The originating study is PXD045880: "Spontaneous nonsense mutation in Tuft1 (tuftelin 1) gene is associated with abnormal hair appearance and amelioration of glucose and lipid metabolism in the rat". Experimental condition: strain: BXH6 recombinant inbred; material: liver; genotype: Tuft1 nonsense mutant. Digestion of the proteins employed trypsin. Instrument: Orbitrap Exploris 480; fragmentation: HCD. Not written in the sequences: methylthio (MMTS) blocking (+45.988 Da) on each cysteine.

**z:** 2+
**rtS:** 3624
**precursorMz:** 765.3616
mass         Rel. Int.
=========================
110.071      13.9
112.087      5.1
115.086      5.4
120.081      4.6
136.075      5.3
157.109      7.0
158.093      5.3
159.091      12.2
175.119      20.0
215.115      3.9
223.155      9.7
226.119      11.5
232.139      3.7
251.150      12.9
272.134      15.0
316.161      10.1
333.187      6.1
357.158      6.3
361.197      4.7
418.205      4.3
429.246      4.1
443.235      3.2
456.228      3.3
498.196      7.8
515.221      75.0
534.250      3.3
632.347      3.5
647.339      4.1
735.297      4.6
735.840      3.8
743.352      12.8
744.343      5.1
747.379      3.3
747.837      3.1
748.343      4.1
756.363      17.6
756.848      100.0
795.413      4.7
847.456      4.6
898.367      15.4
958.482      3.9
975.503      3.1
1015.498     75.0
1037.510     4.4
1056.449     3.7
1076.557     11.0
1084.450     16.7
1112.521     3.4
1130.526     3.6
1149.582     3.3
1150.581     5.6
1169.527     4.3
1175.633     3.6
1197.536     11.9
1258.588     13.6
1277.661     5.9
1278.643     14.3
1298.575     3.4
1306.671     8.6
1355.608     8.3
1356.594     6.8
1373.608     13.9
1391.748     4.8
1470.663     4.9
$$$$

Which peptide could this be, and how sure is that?
RDQDGYYWITGR
Est. probability: 99%
Lower-ranked matches: none close

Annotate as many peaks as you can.
112.09: R-NH3 immonium, 136.08: Y immonium, 157.11: y1-H2O, 158.09: y1-NH3, 159.09: W immonium, 175.12: y1, 215.12: y2-NH3, 232.14: y2, 272.13: b2, 316.16: y3-NH3, 333.19: y3, 429.25: y4-NH3, 498.20: b4-NH3, 515.22: b4, 632.35: y5, 735.30: b6, 756.36: precursor-H2O++, 756.85: precursor-NH3++, 795.41: y6, 898.37: b7, 958.48: y7, 1015.50: y8, 1056.45: a8, 1084.45: b8, 1112.52: y9-H2O, 1130.53: y9, 1197.54: b9, 1258.59: y10, 1298.58: b10, 1355.61: b11, 1356.59: y11-NH3, 1373.61: y11

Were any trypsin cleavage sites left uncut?
Uncut after R1; total 1.

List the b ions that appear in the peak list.
b2, b4, b6, b7, b8, b9, b10 and b11.

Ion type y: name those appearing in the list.
y1, y2, y3, y5, y6, y7, y8, y9, y10 and y11.

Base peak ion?
m/z 756.848 is precursor-NH3++: the whole peptide after loss of ammonia.